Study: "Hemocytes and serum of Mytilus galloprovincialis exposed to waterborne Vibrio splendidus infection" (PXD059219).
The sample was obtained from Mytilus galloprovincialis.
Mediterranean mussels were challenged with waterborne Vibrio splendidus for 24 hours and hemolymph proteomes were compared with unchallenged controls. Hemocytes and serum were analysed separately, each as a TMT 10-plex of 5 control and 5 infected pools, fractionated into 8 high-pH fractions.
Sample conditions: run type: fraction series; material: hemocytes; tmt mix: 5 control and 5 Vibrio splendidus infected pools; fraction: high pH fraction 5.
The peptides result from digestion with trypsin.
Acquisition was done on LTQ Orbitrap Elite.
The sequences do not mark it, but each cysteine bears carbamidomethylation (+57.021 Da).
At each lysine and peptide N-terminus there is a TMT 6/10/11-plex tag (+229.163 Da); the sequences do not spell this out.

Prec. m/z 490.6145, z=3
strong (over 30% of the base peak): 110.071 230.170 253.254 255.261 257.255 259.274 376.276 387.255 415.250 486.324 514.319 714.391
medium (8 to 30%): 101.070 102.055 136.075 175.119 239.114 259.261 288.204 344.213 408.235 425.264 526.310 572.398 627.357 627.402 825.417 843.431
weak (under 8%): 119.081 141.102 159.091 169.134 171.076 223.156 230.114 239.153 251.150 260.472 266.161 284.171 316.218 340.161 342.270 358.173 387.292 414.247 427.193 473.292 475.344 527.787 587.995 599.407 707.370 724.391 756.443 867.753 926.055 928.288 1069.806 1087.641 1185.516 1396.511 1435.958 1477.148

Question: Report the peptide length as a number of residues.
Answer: The peptide is 12 residues long.

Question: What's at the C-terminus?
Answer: Arginine (R).

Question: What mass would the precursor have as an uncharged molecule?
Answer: Result 1468.822 Da; calc: (m/z − 1.00728) × 3.

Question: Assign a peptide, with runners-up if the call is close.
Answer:
1. GGAVLESTTHIR | secure, 99%

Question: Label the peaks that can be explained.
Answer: 102.055 (imm. E), 110.071 (imm. H), 175.119 (y1), 223.156 (int(HI-CO)), 230.170 (whole tag), 239.114 (int(TH)), 251.150 (int(HI)), 288.204 (y2), 316.218 (a2), 340.161 (int(TTH)), 344.213 (b2), 387.255 (a3), 408.235 (y3-NH3), 415.250 (b3), 425.264 (y3), 427.193 (int(STTH)), 486.324 (a4), 514.319 (b4), 526.310 (y4), 599.407 (a5), 627.357 (y5), 627.402 (b5), 714.391 (y6), 756.443 (b6), 825.417 (y7-H2O), 843.431 (y7)

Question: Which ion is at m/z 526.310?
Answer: m/z 526.310 is y4: the last 4 residues (THIR), charge 1+.

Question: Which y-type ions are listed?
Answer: y1, y2, y3, y4, y5, y6 and y7.

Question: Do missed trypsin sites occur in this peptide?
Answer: It has none.